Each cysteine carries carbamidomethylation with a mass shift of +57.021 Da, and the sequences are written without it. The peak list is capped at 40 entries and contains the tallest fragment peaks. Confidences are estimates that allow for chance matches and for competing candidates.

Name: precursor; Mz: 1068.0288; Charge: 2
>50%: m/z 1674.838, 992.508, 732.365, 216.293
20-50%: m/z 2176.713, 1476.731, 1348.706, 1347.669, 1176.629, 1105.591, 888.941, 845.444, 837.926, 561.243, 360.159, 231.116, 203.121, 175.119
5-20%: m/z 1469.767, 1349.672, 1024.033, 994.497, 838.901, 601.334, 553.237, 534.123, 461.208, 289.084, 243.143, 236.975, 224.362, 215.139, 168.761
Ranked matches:
- VMETPTEGNAIFIQESNVR: 99%
Mods: none
Precursor error: +3.1 ppm
Share of listed intensity explained: 56%
Organism: Craspedostauros australis
Peaks accounted for: 175.119 is y1, 203.121 is a2, 231.116 is b2, 360.159 is b3, 461.208 is b4, 732.365 is y6, 837.926 is y15 2+, 845.444 is y7, 992.508 is y8, 1105.591 is y9, 1176.629 is y10, 1476.731 is y13, 1674.838 is y15

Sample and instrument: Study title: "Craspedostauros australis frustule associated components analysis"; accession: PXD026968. Origin (species): Craspedostauros australis. Sample details: material: frustule (cell wall) extract. The protease here was trypsin. These spectra were measured on Q Exactive HF.